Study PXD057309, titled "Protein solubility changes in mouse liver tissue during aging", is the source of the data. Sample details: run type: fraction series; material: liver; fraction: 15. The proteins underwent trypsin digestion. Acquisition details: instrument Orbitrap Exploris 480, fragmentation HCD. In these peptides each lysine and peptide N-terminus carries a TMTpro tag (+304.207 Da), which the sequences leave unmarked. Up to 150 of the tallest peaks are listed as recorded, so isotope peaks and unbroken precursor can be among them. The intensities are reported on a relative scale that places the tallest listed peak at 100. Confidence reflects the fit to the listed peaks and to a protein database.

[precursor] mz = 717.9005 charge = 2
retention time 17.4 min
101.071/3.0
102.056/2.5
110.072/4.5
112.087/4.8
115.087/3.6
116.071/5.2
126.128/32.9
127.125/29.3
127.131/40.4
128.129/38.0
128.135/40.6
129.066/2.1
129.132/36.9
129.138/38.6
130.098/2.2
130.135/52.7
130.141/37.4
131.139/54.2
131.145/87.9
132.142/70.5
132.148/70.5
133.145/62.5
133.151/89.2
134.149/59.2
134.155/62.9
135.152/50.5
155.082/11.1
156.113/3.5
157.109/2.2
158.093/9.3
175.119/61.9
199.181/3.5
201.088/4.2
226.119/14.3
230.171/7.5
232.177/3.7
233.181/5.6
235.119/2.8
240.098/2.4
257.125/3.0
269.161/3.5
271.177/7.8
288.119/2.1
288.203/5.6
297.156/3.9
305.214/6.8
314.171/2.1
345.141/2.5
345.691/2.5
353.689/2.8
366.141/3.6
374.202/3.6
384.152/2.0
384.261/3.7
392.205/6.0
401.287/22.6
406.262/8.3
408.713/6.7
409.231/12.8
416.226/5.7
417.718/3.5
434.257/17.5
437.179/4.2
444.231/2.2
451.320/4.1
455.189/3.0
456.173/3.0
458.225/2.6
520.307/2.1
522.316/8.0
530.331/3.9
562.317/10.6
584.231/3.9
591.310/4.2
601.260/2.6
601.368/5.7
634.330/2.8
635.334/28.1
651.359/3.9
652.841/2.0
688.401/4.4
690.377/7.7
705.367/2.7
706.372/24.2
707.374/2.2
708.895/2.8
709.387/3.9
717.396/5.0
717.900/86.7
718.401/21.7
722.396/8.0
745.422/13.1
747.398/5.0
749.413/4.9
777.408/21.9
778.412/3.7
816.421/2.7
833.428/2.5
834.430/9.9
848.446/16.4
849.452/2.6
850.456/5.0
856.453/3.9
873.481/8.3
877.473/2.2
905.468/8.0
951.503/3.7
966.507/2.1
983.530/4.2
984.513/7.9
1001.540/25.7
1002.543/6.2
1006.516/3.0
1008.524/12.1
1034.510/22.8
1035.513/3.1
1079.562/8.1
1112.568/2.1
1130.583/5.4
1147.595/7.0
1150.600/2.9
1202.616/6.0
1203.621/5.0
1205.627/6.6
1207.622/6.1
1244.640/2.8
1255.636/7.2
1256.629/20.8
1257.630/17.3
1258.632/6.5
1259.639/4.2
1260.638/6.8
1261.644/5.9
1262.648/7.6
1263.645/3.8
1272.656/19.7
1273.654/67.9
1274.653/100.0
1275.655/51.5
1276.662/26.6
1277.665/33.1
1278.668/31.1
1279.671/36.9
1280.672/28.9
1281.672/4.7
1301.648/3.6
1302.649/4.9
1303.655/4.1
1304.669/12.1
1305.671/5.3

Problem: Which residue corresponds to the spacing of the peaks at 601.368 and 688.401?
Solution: The distance between the peaks is 87.033, which fits the residue mass of serine (S), 87.032.

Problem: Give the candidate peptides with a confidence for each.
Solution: EQQGSAELLR
Estimated confidence: very high, 99%

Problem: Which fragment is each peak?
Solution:
- 175.119: y1
- 288.203: y2
- 401.287: y3
- 530.331: y4
- 601.368: y5
- 688.401: y6
- 745.422: y7
- 873.481: y8
- 1001.540: y9
- 434.257: b1
- 562.317: b2
- 690.377: b3
- 747.398: b4
- 834.430: b5
- 905.468: b6
- 1034.510: b7
- 1147.595: b8
- 157.109: y1-H2O
- 158.093: y1-NH3
- 271.177: y2-NH3
- 384.261: y3-NH3
- 856.453: y8-NH3
- 983.530: y9-H2O
- 984.513: y9-NH3
- 816.421: b5-H2O
- 406.262: a1
- 877.473: a6
- 1006.516: a7
- 708.895: p-H2O 2+
- 709.387: p-NH3 2+
- 717.900: p 2+
- 288.119: int SAE
- 314.171: int AEL
- 345.141: int GSAE
- 101.071: Q immonium
- 102.056: E immonium
- 112.087: R-NH3 immonium
- 305.214: cleaved tag
- 126.128: tag reporter
- 127.125: tag reporter
- 127.131: tag reporter
- 128.129: tag reporter
- 128.135: tag reporter
- 129.132: tag reporter
- 129.138: tag reporter
- 130.135: tag reporter
- 130.141: tag reporter
- 131.139: tag reporter
- 131.145: tag reporter
- 132.142: tag reporter
- 132.148: tag reporter
- 133.145: tag reporter
- 133.151: tag reporter
- 134.149: tag reporter
- 134.155: tag reporter
- 135.152: tag reporter
- 718.401: p 2+ M+1
- 1002.543: y9 M+1
- 1035.513: b7 M+1

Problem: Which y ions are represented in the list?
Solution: y1, y2, y3, y4, y5, y6, y7, y8 and y9.

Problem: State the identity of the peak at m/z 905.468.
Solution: Peak at m/z 905.468, assigned b6: the first 6 residues (EQQGSA), charge 1+.